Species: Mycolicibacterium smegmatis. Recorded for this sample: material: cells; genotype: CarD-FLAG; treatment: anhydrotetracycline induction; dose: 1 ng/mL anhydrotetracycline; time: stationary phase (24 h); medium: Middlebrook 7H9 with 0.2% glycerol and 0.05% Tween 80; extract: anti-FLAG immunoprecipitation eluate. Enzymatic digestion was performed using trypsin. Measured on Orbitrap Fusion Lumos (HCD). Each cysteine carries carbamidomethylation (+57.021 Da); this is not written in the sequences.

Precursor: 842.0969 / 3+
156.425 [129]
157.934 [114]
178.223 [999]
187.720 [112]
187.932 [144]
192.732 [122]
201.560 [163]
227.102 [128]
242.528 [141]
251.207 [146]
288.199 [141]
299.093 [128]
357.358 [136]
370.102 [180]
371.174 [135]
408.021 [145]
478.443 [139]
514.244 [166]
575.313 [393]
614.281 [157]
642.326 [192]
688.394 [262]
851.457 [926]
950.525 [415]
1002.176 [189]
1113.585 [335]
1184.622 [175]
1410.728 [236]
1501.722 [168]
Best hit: ALPAMATAVSSNPEAYVYLAESIR - fairly confident
Molecular formula: C112H178N28O36S | Calculated mass: 2523.2679 Da | Precursor error: +0.4 ppm | Intensity explained: 46% | Bond coverage: 8 of 23 | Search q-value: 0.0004 | Residues the ladder does not order: A1-N12, P13-E14, A20-S22, I23-R24
Marked peaks: [(227.102, "internal-PE"), (288.199, "y2"), (371.174, "internal-PAMA"), (575.313, "y5"), (688.394, "y6"), (851.457, "y7"), (950.525, "y8"), (1113.585, "y9"), (1184.622, "y10"), (1410.728, "y12")]